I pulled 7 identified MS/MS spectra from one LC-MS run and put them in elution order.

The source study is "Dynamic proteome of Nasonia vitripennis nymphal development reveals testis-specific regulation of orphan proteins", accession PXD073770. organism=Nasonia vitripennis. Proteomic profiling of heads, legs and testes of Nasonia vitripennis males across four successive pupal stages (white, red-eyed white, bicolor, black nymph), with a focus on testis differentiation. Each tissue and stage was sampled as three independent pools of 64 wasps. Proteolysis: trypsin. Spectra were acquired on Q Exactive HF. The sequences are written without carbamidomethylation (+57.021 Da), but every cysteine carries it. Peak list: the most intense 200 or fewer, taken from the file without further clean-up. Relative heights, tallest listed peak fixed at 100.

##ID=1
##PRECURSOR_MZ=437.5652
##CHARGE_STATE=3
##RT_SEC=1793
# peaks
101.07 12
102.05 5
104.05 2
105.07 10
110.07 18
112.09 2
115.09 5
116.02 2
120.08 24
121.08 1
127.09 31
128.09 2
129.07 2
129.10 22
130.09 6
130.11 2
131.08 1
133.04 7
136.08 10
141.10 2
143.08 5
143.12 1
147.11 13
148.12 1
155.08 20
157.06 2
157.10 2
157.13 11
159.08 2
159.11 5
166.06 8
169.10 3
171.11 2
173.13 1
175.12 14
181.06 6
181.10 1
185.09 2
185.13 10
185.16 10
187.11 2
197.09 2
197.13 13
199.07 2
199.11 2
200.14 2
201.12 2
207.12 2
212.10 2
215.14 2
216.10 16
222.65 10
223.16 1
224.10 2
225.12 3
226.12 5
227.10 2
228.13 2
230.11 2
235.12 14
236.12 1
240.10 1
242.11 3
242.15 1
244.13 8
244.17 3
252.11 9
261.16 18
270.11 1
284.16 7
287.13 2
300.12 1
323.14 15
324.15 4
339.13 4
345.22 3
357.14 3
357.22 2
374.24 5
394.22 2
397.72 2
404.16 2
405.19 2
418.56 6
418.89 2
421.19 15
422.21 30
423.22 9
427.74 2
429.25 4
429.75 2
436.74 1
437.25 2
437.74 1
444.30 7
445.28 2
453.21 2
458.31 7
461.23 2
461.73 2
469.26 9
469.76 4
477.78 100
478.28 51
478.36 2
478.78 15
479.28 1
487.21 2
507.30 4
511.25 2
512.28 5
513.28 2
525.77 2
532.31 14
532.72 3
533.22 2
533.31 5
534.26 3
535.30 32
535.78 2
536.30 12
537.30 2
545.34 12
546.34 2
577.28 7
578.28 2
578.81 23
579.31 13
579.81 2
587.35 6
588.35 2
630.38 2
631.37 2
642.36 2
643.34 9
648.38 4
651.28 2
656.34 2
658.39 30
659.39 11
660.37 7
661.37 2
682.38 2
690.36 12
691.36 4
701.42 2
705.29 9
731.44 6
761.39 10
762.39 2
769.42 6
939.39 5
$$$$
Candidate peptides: {"GPSDPALNDIRR": 0.99}
Marked peaks:
* 112.09 = imm(R-NH3)
* 127.09 = a2
* 128.09 = a2 iso1
* 155.08 = b2
* 175.12 = y1
* 222.65 = y3²⁺
* 223.16 = y3²⁺ iso1
* 224.10 = b3-H2O
* 242.11 = b3
* 300.12 = internal PSD
* 339.13 = b4-H2O
* 357.14 = b4
* 418.56 = y11³⁺
* 418.89 = y11³⁺ iso1
* 429.25 = y7²⁺
* 429.75 = y7²⁺ iso1
* 444.30 = y3
* 469.26 = y8-NH3²⁺
* 469.76 = y8-NH3²⁺ iso1
* 477.78 = y8²⁺
* 478.28 = y8²⁺ iso1
* 478.78 = y8²⁺ iso2
* 511.25 = internal PALND
* 578.81 = y10²⁺
* 579.31 = y10²⁺ iso1
* 579.81 = y10²⁺ iso2
* 656.34 = y5-NH3
Apparently also in the isolation window: NHAVIIQSAINK/3 at m/z 436.59, with y1 147.11, b2 252.11, y2 261.16, b3 323.14, y3 374.24, b4 422.21, y4 445.28, y5 532.31, b5 535.30, b6 648.38, y6 660.37

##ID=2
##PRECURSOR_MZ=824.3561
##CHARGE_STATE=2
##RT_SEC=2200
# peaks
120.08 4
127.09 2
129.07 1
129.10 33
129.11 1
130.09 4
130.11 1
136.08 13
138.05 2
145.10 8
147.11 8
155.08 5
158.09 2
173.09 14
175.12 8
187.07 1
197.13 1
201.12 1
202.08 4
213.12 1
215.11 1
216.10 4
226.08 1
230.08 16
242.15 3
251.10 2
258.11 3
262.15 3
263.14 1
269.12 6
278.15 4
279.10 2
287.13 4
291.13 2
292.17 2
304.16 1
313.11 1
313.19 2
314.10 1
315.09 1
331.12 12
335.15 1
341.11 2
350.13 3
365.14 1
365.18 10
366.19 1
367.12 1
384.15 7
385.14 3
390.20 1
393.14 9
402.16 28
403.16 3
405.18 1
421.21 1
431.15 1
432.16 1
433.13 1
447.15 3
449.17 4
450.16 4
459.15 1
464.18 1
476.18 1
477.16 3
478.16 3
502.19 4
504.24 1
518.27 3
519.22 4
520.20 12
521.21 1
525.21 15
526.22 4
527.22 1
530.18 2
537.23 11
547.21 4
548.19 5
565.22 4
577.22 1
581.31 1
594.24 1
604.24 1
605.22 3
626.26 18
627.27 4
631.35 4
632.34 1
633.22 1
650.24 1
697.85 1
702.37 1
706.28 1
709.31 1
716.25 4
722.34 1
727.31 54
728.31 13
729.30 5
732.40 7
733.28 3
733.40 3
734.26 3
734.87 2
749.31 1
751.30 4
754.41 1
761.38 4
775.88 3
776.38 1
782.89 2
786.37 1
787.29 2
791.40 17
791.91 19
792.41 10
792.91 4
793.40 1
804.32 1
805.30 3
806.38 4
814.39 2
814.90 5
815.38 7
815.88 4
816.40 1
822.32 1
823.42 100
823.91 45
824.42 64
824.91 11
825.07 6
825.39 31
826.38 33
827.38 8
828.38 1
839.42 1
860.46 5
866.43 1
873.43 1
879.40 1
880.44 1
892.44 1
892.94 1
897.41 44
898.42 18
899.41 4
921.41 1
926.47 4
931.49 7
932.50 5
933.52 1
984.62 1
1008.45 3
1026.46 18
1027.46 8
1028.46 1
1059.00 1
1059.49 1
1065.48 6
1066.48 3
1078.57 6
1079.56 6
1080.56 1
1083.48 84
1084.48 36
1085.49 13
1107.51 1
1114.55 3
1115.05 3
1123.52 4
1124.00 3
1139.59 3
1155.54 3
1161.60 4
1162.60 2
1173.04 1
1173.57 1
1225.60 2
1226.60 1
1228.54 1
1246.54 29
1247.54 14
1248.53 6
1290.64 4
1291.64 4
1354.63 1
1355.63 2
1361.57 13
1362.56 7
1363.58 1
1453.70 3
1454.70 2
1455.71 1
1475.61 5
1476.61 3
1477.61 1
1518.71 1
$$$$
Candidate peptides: {"ATNDYGEAVTTCSMK": 0.99}
Marked peaks:
* 129.10 = y1-H2O
* 130.09 = y1-NH3
* 130.11 = y1-H2O iso1
* 136.08 = imm(Y)
* 145.10 = a2
* 147.11 = y1
* 155.08 = b2-H2O
* 173.09 = b2
* 187.07 = internal GE
* 201.12 = internal VT
* 202.08 = internal ND-CO
* 216.10 = internal TN
* 230.08 = internal ND
* 251.10 = internal DY-CO
* 258.11 = internal GEA
* 269.12 = b3-H2O
* 278.15 = y2
* 279.10 = internal DY
* 287.13 = b3
* 313.11 = internal TND-H2O
* 331.12 = internal TND
* 350.13 = internal YGE
* 365.18 = y3
* 366.19 = y3 iso1
* 384.15 = b4-H2O
* 385.14 = b4-NH3
* 393.14 = internal NDY
* 402.16 = b4
* 403.16 = b4 iso1
* 405.18 = y7-NH3²⁺
* 450.16 = internal NDYG
* 525.21 = y4
* 526.22 = y4 iso1
* 527.22 = y4 iso2
* 537.23 = a5
* 547.21 = b5-H2O
* 548.19 = b5-NH3
* 565.22 = b5
* 604.24 = b6-H2O
* 605.22 = b6-NH3
* 626.26 = y5
* 627.27 = y5 iso1
* 727.31 = y6
* 728.31 = y6 iso1
* 729.30 = y13-H2O²⁺
* 733.28 = b7-H2O
* 734.26 = b7-NH3
* 805.30 = b8-NH3
* 822.32 = b8
* 826.38 = y7
* 827.38 = y7 iso1
* 828.38 = y7 iso2
* 879.40 = y8-H2O
* 897.41 = y8
* 898.42 = y8 iso1
* 899.41 = y8 iso2
* 1008.45 = y9-H2O
* 1026.46 = y9
* 1027.46 = y9 iso1
* 1028.46 = y9 iso2
* 1083.48 = y10
* 1084.48 = y10 iso1
* 1085.49 = y10 iso2
* 1228.54 = y11-H2O
* 1246.54 = y11
* 1247.54 = y11 iso1
* 1361.57 = y12
* 1362.56 = y12 iso1
* 1475.61 = y13
* 1476.61 = y13 iso1
* 1477.61 = y13 iso2
Apparently also in the isolation window: KYEM[Oxidation]FAQTLQQSR/2 at m/z 823.40, with y1 175.12, y2 262.15, b2 292.17, y4 518.27, y5 631.35, y6 732.40, y7 860.46, y8 931.49, y9 1078.57, y10 1225.60, y11 1354.63

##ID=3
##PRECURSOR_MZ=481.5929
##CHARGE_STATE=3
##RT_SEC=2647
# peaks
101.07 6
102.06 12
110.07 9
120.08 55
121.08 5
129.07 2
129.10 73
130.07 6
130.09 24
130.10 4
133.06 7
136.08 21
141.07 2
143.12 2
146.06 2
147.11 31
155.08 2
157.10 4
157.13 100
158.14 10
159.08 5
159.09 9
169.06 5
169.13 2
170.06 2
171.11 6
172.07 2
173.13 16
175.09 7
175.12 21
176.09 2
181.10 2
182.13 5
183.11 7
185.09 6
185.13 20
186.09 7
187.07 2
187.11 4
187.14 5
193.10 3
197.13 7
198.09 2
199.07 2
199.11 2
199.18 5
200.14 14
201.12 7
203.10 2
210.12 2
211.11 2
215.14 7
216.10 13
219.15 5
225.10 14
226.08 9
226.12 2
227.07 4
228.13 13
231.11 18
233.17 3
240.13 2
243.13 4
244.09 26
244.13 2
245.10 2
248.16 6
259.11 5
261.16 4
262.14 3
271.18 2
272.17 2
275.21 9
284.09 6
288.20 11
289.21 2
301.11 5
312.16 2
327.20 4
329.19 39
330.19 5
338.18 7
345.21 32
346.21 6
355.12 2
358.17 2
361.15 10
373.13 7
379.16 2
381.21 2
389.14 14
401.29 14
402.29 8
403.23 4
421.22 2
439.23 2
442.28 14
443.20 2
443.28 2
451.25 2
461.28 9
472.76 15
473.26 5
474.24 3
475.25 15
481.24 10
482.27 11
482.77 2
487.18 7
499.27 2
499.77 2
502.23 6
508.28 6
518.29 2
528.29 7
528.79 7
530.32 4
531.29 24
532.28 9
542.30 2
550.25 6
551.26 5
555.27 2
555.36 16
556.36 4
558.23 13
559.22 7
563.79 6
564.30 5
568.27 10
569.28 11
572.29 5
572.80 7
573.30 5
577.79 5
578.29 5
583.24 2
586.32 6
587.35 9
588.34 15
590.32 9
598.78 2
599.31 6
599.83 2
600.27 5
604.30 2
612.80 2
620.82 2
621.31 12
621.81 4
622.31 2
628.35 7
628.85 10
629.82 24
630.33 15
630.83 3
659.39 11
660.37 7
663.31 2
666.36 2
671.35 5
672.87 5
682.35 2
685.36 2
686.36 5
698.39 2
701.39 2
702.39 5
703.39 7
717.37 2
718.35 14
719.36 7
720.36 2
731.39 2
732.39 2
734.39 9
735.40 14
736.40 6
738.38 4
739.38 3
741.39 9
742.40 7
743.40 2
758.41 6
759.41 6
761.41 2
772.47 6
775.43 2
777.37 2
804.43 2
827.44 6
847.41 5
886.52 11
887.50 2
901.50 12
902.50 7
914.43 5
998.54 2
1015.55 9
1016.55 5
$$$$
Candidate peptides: {"ALNEENIKWPTK": 0.99}
Marked peaks:
* 102.06 = imm(E)
* 129.10 = y1-H2O
* 130.09 = y1-NH3
* 130.10 = y1-H2O iso1
* 147.11 = y1
* 157.13 = a2
* 158.14 = a2 iso1
* 159.09 = imm(W)
* 185.13 = b2
* 248.16 = y2
* 271.18 = a3
* 327.20 = y3-H2O
* 345.21 = y3
* 346.21 = y3 iso1
* 355.12 = internal NEE-H2O
* 373.13 = internal NEE
* 487.18 = internal NEEN
* 499.27 = y8-H2O²⁺
* 499.77 = y8-H2O²⁺ iso1
* 508.28 = y8²⁺
* 531.29 = y4
* 542.30 = internal NIKW
* 563.79 = y9-H2O²⁺
* 564.30 = y9-H2O²⁺ iso1
* 572.80 = y9²⁺
* 573.30 = y9²⁺ iso1
* 620.82 = y10-H2O²⁺
* 621.31 = y10-NH3²⁺
* 621.81 = y10-NH3²⁺ iso1
* 622.31 = y10-NH3²⁺ iso2
* 629.82 = y10²⁺
* 630.33 = y10²⁺ iso1
* 630.83 = y10²⁺ iso2
* 659.39 = y5
* 686.36 = y11²⁺
* 772.47 = y6
* 886.52 = y7
* 1015.55 = y8
* 1016.55 = y8 iso1
Apparently also in the isolation window: SHLTEIGNGEILR/3 at m/z 480.26, with y1 175.12, b2 225.10, y2 288.20, b3 338.18, y3 401.29, b4 439.23, b5 568.27, y5 587.35, y6 701.39, y7 758.41

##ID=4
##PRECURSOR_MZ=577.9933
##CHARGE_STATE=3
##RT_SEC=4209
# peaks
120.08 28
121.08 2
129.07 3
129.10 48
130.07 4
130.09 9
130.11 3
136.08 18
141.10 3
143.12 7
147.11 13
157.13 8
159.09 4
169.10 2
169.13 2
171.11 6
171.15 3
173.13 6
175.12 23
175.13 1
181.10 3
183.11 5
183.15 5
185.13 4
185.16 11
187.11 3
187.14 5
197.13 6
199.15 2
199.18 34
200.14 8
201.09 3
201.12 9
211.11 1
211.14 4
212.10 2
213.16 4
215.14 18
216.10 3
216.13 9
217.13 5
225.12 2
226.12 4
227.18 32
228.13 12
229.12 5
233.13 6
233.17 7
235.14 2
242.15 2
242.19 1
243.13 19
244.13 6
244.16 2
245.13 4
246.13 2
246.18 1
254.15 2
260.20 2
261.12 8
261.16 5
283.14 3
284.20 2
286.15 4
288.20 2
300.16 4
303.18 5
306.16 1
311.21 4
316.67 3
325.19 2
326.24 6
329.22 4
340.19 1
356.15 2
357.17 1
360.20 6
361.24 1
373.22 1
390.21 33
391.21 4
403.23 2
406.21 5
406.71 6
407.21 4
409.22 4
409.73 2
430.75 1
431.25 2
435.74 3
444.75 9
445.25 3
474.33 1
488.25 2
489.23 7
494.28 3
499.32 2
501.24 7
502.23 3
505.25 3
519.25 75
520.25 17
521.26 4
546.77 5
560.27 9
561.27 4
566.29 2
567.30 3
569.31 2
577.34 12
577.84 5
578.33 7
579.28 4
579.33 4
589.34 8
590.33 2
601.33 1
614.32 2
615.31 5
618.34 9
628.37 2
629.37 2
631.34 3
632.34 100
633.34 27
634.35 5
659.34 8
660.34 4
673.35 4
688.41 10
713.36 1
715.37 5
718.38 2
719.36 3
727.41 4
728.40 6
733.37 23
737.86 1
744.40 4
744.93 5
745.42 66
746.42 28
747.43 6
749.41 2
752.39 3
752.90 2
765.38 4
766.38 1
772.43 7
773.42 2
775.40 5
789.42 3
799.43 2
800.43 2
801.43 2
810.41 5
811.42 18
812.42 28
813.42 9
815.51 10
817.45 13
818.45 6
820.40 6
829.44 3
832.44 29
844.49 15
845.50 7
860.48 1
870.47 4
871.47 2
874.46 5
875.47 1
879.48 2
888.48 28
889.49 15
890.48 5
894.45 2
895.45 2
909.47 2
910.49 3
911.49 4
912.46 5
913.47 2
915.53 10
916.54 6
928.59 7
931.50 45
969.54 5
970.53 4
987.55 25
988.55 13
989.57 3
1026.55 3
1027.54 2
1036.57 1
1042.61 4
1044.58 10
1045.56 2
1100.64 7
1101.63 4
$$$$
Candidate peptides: {"SKLPYVEAVILESQR": 0.98}
Marked peaks:
* 136.08 = imm(Y)
* 143.12 = internal AV-CO
* 171.11 = internal AV
* 175.12 = y1
* 183.15 = internal LP-CO
* 185.16 = internal VI-CO
* 199.18 = internal IL-CO
* 201.09 = internal EA
* 201.12 = internal VE-CO
* 211.11 = internal VE-H2O
* 211.14 = internal LP
* 213.16 = internal VI
* 215.14 = internal LE-CO
* 216.10 = internal SQ
* 216.13 = b2
* 225.12 = internal LE-H2O
* 227.18 = internal IL
* 229.12 = internal VE
* 233.13 = internal PY-CO
* 242.19 = internal KL
* 243.13 = internal LE
* 244.13 = internal LE iso1
* 261.12 = internal PY
* 284.20 = internal AVI
* 286.15 = y2-NH3
* 300.16 = internal VEA
* 303.18 = y2
* 311.21 = b3-H2O
* 316.67 = y5²⁺
* 326.24 = internal VIL
* 329.22 = b3
* 373.22 = y6²⁺
* 390.21 = y3
* 391.21 = y3 iso1
* 409.22 = b7²⁺
* 409.73 = b7²⁺ iso1
* 435.74 = b8-H2O²⁺
* 444.75 = b8²⁺
* 445.25 = b8²⁺ iso1
* 489.23 = internal PYVE
* 494.28 = b9²⁺
* 501.24 = y4-H2O
* 502.23 = y4-NH3
* 519.25 = y4
* 520.25 = y4 iso1
* 521.26 = y4 iso2
* 560.27 = internal PYVEA
* 561.27 = internal PYVEA iso1
* 589.34 = b5
* 615.31 = y5-NH3
* 632.34 = y5
* 633.34 = y5 iso1
* 659.34 = internal PYVEAV
* 660.34 = internal PYVEAV iso1
* 688.41 = b6
* 727.41 = y6-H2O
* 728.40 = y6-NH3
* 745.42 = y6
* 746.42 = y6 iso1
* 747.43 = y6 iso2
* 799.43 = b7-H2O
* 817.45 = b7
* 818.45 = b7 iso1
* 844.49 = y7
* 845.50 = y7 iso1
* 870.47 = b8-H2O
* 888.48 = b8
* 889.49 = b8 iso1
* 890.48 = b8 iso2
* 915.53 = y8
* 916.54 = y8 iso1
* 969.54 = b9-H2O
* 970.53 = b9-NH3
* 987.55 = b9
* 988.55 = b9 iso1
* 1026.55 = y9-H2O
* 1027.54 = y9-NH3
* 1100.64 = b10

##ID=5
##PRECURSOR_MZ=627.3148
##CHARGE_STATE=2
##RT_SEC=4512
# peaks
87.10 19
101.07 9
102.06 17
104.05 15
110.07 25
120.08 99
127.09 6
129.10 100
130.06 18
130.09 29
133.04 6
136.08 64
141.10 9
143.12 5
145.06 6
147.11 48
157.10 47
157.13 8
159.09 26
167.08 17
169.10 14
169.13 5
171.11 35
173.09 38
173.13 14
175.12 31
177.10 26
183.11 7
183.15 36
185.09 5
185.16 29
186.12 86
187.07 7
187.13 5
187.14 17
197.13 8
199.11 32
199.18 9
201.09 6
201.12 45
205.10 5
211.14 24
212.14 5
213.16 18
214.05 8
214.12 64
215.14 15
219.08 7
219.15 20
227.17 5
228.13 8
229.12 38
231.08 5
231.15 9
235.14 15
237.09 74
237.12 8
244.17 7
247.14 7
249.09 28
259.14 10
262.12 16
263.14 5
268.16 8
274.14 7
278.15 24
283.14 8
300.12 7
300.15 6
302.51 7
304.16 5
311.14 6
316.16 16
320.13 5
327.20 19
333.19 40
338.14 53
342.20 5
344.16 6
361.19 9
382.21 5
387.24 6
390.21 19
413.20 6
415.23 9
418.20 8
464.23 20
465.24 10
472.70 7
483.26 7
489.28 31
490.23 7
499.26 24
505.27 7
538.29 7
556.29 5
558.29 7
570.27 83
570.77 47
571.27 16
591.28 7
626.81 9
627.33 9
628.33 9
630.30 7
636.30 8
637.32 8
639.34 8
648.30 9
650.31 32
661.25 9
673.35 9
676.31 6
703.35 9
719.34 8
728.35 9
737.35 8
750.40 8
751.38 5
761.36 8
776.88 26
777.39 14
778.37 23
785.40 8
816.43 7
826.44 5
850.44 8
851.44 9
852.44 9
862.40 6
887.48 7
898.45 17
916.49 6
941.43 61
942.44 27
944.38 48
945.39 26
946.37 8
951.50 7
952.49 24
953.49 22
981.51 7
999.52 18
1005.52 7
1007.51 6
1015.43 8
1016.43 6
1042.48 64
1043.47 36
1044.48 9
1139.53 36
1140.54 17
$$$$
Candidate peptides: {"GVGFGVGAGTLTM[Oxidation]A": 0.90}
Marked peaks:
* 104.05 = imm(M)
* 120.08 = imm(F)
* 129.10 = a2
* 157.10 = b2
* 173.09 = y2-CH4SO
* 186.12 = a3
* 187.13 = a3 iso1
* 214.12 = b3
* 219.08 = y2-H2O
* 228.13 = internal VGA
* 237.09 = y2
* 262.12 = internal GFG
* 274.14 = y3-CH4SO
* 304.16 = internal VGF
* 320.13 = y3-H2O
* 333.19 = a4
* 338.14 = y3
* 361.19 = b4
* 390.21 = a5
* 418.20 = b5
* 499.26 = b6-H2O
* 591.28 = y6-H2O
* 673.35 = y8-CH4SO
* 719.34 = y8-H2O
* 737.35 = y8
* 785.40 = b10-H2O
* 916.49 = b11
* 999.52 = b12-H2O
Apparently also in the isolation window: IPTYQWWMK/2 at m/z 626.81, with y1 147.11, b2 211.14, y2 278.15, y3 464.23, y4 650.31, y5 778.37, y6 941.43, y7 1042.48, y8 1139.53

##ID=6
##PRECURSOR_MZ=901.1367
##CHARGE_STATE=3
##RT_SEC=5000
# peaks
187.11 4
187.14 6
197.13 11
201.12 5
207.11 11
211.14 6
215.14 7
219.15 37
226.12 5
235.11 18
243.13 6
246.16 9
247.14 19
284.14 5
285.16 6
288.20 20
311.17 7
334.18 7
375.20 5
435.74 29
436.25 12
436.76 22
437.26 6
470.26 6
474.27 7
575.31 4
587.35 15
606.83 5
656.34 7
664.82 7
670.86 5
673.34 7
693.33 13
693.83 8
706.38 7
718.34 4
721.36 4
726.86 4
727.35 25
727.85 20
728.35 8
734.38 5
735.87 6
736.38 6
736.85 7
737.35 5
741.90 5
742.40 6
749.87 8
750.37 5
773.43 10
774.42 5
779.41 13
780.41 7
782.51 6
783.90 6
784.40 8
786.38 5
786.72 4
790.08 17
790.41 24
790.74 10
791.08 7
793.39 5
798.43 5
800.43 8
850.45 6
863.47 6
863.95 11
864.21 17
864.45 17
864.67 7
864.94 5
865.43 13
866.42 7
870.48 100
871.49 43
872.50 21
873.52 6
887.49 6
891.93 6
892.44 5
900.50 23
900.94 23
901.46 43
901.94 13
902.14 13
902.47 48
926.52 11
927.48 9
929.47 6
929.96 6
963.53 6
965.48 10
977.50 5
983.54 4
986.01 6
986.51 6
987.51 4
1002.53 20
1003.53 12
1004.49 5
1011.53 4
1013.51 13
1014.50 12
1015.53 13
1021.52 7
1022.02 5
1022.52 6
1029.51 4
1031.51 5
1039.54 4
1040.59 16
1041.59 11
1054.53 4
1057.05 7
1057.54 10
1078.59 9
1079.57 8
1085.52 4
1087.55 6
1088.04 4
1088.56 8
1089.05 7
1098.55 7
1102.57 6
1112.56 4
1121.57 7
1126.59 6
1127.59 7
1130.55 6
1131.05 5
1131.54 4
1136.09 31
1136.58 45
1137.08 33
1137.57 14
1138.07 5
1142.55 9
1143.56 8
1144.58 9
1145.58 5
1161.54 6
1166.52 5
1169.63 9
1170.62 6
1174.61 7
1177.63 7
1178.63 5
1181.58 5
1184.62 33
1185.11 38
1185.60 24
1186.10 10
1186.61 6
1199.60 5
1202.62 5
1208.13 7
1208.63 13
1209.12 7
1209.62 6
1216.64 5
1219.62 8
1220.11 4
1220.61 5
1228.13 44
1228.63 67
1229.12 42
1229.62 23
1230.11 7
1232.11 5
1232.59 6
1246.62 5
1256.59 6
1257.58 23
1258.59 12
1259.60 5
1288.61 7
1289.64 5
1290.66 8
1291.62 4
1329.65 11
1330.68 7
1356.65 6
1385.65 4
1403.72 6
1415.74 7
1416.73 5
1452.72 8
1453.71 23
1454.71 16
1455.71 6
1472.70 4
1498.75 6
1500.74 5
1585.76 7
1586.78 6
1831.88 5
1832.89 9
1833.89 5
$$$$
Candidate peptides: {"FVSPPLSRPDIYCEGLPWLVEAR": 0.90}
Marked peaks:
* 219.15 = a2
* 246.16 = y2
* 247.14 = b2
* 334.18 = b3
* 375.20 = y3
* 435.74 = y7²⁺
* 436.25 = y7²⁺ iso1
* 474.27 = y4
* 587.35 = y5
* 773.43 = y6
* 790.08 = y20³⁺
* 790.41 = y20³⁺ iso1
* 790.74 = y20³⁺ iso2
* 791.08 = y20³⁺ iso3
* 870.48 = y7
* 871.49 = y7 iso1
* 963.53 = b9-H2O
* 1040.59 = y9
* 1041.59 = y9 iso1
* 1078.59 = b10-H2O
* 1079.57 = b10-NH3
* 1087.55 = y18²⁺
* 1127.59 = y19-NH3²⁺
* 1136.09 = y19²⁺
* 1136.58 = y19²⁺ iso1
* 1137.08 = y19²⁺ iso2
* 1169.63 = y10
* 1184.62 = y20²⁺
* 1185.11 = y20²⁺ iso1
* 1185.60 = y20²⁺ iso2
* 1186.10 = y20²⁺ iso3
* 1219.62 = b21-H2O²⁺
* 1228.13 = y21²⁺
* 1228.63 = y21²⁺ iso1
* 1229.12 = y21²⁺ iso2
* 1229.62 = y21²⁺ iso3
* 1329.65 = y11
* 1831.88 = b16
* 1832.89 = b16 iso1
* 1833.89 = b16 iso2

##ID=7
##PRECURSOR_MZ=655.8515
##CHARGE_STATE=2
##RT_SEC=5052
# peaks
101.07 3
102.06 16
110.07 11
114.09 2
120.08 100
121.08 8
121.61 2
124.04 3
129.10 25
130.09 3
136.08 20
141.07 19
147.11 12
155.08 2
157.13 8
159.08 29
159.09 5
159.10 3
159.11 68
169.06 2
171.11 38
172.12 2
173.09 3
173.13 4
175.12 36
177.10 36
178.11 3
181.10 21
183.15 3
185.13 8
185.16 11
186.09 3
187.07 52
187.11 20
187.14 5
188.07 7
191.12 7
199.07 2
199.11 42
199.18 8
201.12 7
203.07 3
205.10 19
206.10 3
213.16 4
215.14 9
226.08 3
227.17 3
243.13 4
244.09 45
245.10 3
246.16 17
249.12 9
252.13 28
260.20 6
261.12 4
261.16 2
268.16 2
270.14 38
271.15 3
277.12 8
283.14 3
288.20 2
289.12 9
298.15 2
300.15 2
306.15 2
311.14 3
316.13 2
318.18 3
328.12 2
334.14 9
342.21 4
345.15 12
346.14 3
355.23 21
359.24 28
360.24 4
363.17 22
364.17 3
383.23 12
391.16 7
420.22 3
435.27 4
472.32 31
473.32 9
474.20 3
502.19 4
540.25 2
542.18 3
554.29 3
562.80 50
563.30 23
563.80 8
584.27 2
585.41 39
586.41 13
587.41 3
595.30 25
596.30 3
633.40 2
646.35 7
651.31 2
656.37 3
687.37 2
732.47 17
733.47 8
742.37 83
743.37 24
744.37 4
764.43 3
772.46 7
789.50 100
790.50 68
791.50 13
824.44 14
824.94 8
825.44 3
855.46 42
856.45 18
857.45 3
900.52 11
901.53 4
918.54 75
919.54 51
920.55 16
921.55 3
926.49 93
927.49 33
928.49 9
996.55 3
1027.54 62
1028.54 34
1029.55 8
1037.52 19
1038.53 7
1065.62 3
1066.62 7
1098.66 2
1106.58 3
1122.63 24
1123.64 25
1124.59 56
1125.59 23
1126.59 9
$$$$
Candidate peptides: {"SVPTAIFCFLR": 0.99}
Marked peaks:
* 120.08 = imm(F)
* 121.08 = imm(F) iso1
* 159.11 = a2
* 175.12 = y1
* 187.11 = b2
* 252.13 = internal PTA-H2O
* 270.14 = internal PTA
* 271.15 = internal PTA iso1
* 288.20 = y2
* 383.23 = internal PTAI
* 435.27 = y3
* 554.29 = y9-NH3²⁺
* 562.80 = y9²⁺
* 563.30 = y9²⁺ iso1
* 563.80 = y9²⁺ iso2
* 595.30 = y4
* 742.37 = y5
* 743.37 = y5 iso1
* 744.37 = y5 iso2
* 855.46 = y6
* 856.45 = y6 iso1
* 926.49 = y7
* 927.49 = y7 iso1
* 928.49 = y7 iso2
* 1027.54 = y8
* 1028.54 = y8 iso1
* 1029.55 = y8 iso2
* 1106.58 = y9-H2O
* 1124.59 = y9
* 1125.59 = y9 iso1
* 1126.59 = y9 iso2